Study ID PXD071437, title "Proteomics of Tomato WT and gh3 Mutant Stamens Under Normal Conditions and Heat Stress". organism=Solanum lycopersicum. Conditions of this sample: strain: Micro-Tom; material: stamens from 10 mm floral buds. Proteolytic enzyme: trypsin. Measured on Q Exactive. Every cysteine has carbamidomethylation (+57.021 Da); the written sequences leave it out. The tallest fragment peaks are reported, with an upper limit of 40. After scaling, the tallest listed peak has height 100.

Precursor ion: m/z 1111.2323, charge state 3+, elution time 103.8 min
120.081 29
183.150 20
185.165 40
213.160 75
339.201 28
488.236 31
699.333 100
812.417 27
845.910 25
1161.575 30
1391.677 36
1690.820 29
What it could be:
1) VLEPLGAITSGSQFLEPDGLFPNHIPNPEDK: 0.60
2) anything else: 0.40
Measured neutral mass: 3330.675 Da
What each peak is: 120.081 F immonium; 185.165 a2; 213.160 b2; 339.201 internal PLGA; 488.236 y4; 699.333 y6; 812.417 y7